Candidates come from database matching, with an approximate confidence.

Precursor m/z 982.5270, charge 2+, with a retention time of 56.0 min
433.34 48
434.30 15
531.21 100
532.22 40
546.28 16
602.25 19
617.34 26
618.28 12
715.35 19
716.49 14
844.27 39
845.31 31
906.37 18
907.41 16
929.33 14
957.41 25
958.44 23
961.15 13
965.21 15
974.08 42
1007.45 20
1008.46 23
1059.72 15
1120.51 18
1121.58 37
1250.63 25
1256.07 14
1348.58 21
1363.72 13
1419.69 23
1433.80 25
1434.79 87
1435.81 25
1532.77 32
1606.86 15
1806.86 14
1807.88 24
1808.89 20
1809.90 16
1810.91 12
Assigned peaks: y2 +GK[TMT6plex] 433.34, y3 +I 546.28, y4 +A 617.34, y6 +C[Carbamidomethyl]E 906.37, y7 +T 1007.45, y8 +L 1120.51, y11 +ALE 1433.80, b3 +[TMT6plex]-EGD 531.21, b4 +A 602.25, b5 +L 715.35, b6 +E 844.27, b7 +L 957.41, y2 iso1 434.30, b3 iso1 532.22, y4 iso1 618.28
Suggested sequence: [TMT6plex]-EGDALELTC[Carbamidomethyl]EAIGK[TMT6plex]
Confidence in the match: near certain, 99%
PTMs: a TMT 6/10/11-plex tag on the N-terminus, carbamidomethylation on C9 and a TMT 6/10/11-plex tag on K14; Chemical formula: C78[13C]8H144N18[15N]2O29S; Theoretical neutral mass: 1963.0338 Da; Backbone bonds with an ion: 9 of 13; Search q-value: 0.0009; Protein match: Cell adhesion molecule 1 (CADM1, Q9BY67); Location: 259-272; Protein's organism: Homo sapiens; Neutral mass: 1963.039 Da

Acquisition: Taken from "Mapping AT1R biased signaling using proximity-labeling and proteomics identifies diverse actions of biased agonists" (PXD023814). Origin (species): Homo sapiens. Sample conditions: material: cells (streptavidin-enriched proximity-labeled proteins); genotype: doxycycline-inducible AT1R-APEX overexpression; extract: biotin-streptavidin enrichment; method: TMT multiplexed labeling, Orbitrap. Digest: trypsin. Peptide fragmentation: CID. Fragment masses are of low resolution, good to about 0.5 m/z.